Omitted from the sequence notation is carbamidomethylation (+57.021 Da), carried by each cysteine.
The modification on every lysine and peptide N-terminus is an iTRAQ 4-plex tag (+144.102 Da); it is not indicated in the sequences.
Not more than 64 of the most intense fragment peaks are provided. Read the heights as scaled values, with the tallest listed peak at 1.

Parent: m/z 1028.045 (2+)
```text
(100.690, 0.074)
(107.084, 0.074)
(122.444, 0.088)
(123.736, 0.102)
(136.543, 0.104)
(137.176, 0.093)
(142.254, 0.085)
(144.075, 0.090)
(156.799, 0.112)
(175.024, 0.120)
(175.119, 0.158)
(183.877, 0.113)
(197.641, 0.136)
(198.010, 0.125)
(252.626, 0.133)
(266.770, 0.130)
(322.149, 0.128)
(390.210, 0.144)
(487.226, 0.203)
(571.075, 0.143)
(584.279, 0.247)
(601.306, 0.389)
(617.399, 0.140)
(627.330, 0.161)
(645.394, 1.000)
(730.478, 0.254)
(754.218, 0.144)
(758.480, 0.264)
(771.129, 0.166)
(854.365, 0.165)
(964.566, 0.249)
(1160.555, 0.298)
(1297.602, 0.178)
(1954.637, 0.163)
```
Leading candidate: KNNIHCNTIAPNAGSR
Match confidence: 0.90
PTMs: only the fixed ones; Formula: C79[13C]6H143N29[15N]2O26S; Calculated monoisotopic mass: 2054.0683 Da; Matched intensity: 53%; Bond coverage: 6 of 15; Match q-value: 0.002; From protein: Peroxisomal multifunctional enzyme type 2 (Hsd17b4, P51660); Location: 184-199; Species: Mus musculus; Neutral mass: 2054.075 Da; Order not shown by the fragments: K1-N3, C6-A10, P11-N12, A13-S15
Interpreted peaks:
```text
(100.690, 0.074) "none"
(107.084, 0.074) "none"
(122.444, 0.088) "none"
(123.736, 0.102) "none"
(136.543, 0.104) "none"
(137.176, 0.093) "none"
(142.254, 0.085) "none"
(144.075, 0.090) "none"
(156.799, 0.112) "none"
(175.024, 0.120) "none"
(175.119, 0.158) "y1"
(183.877, 0.113) "none"
(197.641, 0.136) "none"
(198.010, 0.125) "none"
(252.626, 0.133) "none"
(266.770, 0.130) "none"
(322.149, 0.128) "none"
(390.210, 0.144) "y4"
(487.226, 0.203) "y5-NH3"
(571.075, 0.143) "none"
(584.279, 0.247) "y6-NH3"
(601.306, 0.389) "y6"
(617.399, 0.140) "a3"
(627.330, 0.161) "none"
(645.394, 1.000) "b3"
(730.478, 0.254) "a4"
(754.218, 0.144) "none"
(758.480, 0.264) "b4"
(771.129, 0.166) "none"
(854.365, 0.165) "none"
(964.566, 0.249) "none"
(1160.555, 0.298) "y11"
(1297.602, 0.178) "y12"
(1954.637, 0.163) "none"
```

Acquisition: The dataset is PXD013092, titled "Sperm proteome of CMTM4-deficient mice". Sample from Mus musculus. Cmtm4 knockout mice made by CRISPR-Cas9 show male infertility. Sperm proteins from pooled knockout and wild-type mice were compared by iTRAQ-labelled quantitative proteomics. Conditions of this sample: material: sperm; itraq mix: Cmtm4 knockout and wild type. Peptides were produced with trypsin as the protease. Instrument | Q Exactive.